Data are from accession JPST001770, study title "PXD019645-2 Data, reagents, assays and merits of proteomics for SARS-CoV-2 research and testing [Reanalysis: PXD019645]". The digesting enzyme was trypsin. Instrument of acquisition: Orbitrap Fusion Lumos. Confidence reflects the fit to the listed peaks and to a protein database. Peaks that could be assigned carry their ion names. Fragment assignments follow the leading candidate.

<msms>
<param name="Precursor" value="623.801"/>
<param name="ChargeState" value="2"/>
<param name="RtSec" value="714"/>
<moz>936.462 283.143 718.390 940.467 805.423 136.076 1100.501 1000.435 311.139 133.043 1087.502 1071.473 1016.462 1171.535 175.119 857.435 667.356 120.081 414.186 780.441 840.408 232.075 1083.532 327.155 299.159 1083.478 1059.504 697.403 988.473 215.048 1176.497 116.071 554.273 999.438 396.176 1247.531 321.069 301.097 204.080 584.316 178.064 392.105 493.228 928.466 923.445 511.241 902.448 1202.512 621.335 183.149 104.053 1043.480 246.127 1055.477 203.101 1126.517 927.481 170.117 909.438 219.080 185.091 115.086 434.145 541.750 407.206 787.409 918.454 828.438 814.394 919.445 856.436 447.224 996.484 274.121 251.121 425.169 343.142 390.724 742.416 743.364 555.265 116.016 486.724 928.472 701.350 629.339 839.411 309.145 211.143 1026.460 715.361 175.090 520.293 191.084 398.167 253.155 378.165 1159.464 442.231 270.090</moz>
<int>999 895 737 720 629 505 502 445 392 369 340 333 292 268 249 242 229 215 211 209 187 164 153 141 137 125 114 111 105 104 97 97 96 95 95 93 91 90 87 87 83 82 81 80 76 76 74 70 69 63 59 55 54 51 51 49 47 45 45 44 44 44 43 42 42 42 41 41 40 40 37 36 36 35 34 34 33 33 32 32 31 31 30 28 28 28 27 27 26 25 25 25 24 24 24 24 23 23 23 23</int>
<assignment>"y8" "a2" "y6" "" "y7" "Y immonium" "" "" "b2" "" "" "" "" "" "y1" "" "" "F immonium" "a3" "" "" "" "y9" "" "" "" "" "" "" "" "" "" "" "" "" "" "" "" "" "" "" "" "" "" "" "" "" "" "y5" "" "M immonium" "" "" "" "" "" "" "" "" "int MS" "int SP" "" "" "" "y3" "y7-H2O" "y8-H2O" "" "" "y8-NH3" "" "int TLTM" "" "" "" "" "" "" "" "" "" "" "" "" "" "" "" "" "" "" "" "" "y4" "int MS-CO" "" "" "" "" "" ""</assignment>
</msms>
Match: YFMSPTLTMR
Certainty: 99%
Elemental formula: C56H87N13O15S2; Bonds covered: 8 of 9; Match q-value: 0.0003; Observed mass: 1245.587 Da; Order not fixed by the main ion series: T8-M9